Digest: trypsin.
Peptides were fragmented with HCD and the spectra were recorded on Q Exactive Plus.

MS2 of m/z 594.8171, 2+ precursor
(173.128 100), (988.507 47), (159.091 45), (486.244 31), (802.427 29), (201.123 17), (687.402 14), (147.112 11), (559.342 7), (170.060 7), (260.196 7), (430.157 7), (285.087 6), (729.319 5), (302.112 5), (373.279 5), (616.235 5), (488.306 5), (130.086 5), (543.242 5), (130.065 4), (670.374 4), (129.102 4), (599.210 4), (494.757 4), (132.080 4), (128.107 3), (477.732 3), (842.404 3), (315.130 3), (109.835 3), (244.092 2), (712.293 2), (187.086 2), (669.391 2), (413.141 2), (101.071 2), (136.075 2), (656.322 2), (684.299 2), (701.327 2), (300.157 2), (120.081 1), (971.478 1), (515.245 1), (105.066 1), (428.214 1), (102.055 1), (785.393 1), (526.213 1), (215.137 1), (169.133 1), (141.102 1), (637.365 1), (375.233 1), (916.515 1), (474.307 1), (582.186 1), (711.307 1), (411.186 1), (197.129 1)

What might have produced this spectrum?
1. SIWDQADIIK, 99%

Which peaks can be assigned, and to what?
101.071 is imm Q, 129.102 is y1-H2O, 130.086 is y1-NH3, 147.112 is y1, 159.091 is imm W, 173.128 is a2, 201.123 is b2, 244.092 is internal DQ, 260.196 is y2, 300.157 is internal ADI, 302.112 is internal WD, 315.130 is internal DQA, 373.279 is y3, 428.214 is internal QADI, 430.157 is internal DQAD, 486.244 is y8-NH3²⁺, 488.306 is y4, 494.757 is y8²⁺, 559.342 is y5, 669.391 is y6-H2O, 670.374 is y6-NH3, 684.299 is b6-NH3, 687.402 is y6, 701.327 is b6, 802.427 is y7, 971.478 is y8-NH3, 988.507 is y8

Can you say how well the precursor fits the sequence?
Calculated m/z 594.8166 implies an error of +0.8 ppm.

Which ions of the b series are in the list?
b2 and b6.

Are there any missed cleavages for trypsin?
It has none.